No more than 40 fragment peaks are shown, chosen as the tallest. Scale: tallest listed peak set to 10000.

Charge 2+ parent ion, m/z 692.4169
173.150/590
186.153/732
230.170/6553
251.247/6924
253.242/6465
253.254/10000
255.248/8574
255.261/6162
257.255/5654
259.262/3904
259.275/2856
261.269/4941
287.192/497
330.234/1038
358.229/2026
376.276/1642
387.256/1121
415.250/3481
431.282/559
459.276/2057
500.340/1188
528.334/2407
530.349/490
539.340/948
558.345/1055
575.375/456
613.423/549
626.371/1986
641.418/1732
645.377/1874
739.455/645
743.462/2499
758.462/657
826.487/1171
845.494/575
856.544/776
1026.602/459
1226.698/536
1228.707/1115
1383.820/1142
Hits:
* [+229.1629]-QTVSISYK[+229.1629] (0.99)
Calculated monoisotopic mass: 1382.8175 Da
Matched intensity: 25%
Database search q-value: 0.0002
Order taken from the database: none
Fragment ions: 376.276 y1, 539.340 y2, 626.371 y3, 739.455 y4, 826.487 y5, 1026.602 y7, 358.229 b1, 459.276 b2, 558.345 b3, 645.377 b4, 758.462 b5, 845.494 b6, 330.234 a1, 431.282 a2, 530.349 a3, 1383.820 p, 230.170 cleaved tag
Probably co-isolated: [+229.1629]-GQILPAAQK[+229.1629], charge 2, m/z 692.44; its peaks: 415.250 b2, 528.334 b3, 575.375 y3, 641.418 b4, 743.462 y5, 856.544 y6

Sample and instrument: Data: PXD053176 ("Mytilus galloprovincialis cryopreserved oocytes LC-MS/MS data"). Species: Mytilus galloprovincialis. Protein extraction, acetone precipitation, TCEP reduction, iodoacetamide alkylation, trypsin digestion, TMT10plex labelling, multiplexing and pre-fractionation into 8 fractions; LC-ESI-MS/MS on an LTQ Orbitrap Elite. Recorded for this sample: material: oocytes; multiplexed conditions: seawater control, DMSO 1.5 M, ethylene glycol 1.5 M, each cryoprotectant with flash freezing or monitored slow freezing; fraction: 6. For digestion, trypsin was used. The mass spectrometer used for acquisition was LTQ Orbitrap Elite.